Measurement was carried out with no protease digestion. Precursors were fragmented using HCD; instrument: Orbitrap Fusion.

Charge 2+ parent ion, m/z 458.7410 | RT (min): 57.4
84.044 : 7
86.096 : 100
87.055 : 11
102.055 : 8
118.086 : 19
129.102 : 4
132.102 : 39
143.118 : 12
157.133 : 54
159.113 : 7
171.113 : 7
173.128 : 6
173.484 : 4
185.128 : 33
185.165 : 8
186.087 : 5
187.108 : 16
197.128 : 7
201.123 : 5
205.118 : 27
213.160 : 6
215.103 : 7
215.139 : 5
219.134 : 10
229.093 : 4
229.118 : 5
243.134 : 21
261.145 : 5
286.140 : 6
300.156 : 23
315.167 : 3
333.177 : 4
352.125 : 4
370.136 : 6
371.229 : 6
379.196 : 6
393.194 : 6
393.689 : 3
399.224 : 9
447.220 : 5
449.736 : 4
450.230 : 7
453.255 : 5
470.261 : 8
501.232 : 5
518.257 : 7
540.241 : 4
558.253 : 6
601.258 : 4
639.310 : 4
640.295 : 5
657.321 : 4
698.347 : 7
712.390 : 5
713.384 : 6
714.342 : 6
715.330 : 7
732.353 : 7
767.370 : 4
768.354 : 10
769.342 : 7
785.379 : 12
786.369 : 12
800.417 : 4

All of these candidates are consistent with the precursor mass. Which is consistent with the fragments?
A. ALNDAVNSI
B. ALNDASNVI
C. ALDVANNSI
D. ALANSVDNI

Answer: C

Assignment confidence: 0.99
What each peak is: 86.096 [imm. L/I] | 157.133 [a2] | 132.102 [y1] | 185.128 [b2] | 300.156 [b3] | 187.108 [int DV-CO] | 785.379 [b8] | 87.055 [imm. N] | 768.354 [b8-NH3] | 219.134 [y2] | 399.224 [b4] | 470.261 [b5] | 518.257 [y5] | 215.103 [int DV] | 715.330 [y7-NH3] | 450.230 [precursor-NH3^2] | 732.353 [y7] | 698.347 [b7] | 371.229 [a4] | 714.342 [y7-H2O] | 186.087 [int AN] | 229.118 [int LD] | 501.232 [y5-NH3] | 447.220 [y4] | 201.123 [y2-H2O] | 449.736 [precursor-H2O^2] | 767.370 [b8-H2O] | 333.177 [y3] | 229.093 [int NN] | 315.167 [y3-H2O]
Probably mixed in: AVDGNTVEL, charge 2, m/z 459.23; its peaks: 171.113 [b2] | 261.145 [y2] | 286.140 [b3] | 558.253 [b6] | 657.321 [b7] | 786.369 [b8]